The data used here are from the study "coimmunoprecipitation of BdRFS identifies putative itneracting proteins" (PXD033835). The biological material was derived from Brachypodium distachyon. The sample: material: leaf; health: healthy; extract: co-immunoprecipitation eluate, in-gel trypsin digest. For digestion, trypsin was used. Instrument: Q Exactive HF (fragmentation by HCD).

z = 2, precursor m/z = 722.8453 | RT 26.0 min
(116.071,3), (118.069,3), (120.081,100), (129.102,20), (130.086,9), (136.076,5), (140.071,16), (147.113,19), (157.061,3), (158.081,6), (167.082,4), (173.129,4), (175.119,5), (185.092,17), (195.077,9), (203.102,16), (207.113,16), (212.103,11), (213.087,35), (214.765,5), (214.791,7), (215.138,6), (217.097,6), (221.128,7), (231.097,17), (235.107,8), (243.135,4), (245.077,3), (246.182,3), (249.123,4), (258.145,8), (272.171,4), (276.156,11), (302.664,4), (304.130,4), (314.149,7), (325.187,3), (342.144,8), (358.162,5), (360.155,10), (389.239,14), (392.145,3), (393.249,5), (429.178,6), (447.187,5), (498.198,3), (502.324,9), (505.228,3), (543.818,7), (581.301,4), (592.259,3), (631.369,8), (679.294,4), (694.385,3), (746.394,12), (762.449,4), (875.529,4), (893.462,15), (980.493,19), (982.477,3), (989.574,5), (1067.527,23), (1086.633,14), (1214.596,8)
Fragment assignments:
y1	147.11
y2	276.16
y3	389.24
y4	502.32
y5	631.37
y6	746.39
y7	893.46
y8	980.49
y9	1067.53
y10	1214.60
b2	231.10
y1-H2O	129.10
y1-NH3	130.09
y2-H2O	258.15
b2-H2O	213.09
b3-H2O	360.16
b4-H2O	447.19
a2	203.10
internal FS-CO	207.11
internal EL-CO	215.14
internal FS-H2O	217.10
internal TF-CO	221.13
internal FS	235.11
internal EL	243.14
internal DE	245.08
internal TF	249.12
internal DEL	358.16
internal FDE	392.15
internal FDEL	505.23
imm(F)	120.08
Rank 1: ETFSSFDELLEK - 0.99
PTMs: none
Precursor error: -0.6 ppm
Bond coverage: 10 of 11
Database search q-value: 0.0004
Protein: Thioredoxin domain-containing protein (LOC100826016, I1HVG4)
Protein's organism: Brachypodium distachyon
Precursor neutral mass: 1443.676 Da
Residues the ladder does not order: E1-T2